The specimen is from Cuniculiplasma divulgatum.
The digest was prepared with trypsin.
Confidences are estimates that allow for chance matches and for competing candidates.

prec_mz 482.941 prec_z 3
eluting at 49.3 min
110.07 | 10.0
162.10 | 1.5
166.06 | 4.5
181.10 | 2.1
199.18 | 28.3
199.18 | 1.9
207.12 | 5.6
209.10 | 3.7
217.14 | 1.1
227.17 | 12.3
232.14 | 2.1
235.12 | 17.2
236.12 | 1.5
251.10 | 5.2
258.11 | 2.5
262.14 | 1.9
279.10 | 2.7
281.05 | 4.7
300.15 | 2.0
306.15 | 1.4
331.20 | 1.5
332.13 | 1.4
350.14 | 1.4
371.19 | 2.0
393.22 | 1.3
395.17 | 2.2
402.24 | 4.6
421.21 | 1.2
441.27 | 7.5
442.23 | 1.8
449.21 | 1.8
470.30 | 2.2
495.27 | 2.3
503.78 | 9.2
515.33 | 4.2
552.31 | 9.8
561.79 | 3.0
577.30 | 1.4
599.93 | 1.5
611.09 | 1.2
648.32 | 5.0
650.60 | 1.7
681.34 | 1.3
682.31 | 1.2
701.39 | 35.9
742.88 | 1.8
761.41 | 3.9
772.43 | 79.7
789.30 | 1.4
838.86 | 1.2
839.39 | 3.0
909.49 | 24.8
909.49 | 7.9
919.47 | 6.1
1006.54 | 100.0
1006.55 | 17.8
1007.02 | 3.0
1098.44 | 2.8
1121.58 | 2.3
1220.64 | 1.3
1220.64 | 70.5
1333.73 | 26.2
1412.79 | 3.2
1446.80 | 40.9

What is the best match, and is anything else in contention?
IIVDPHAGEIAVGR (99%)

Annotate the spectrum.
1006.54: y10
772.43: y8
1220.64: y12
1446.80: p
701.39: y7
1333.73: y13
227.17: b2
503.78: y10^2+
909.49: y9
441.27: b4
402.24: y4
515.33: y5
1121.58: y11
495.27: y10-NH3^2+
395.17: internal HAGE
232.14: y2
199.18: a2
449.21: internal VDPH
331.20: y3
350.14: internal DPH
393.22: b8-H2O^2+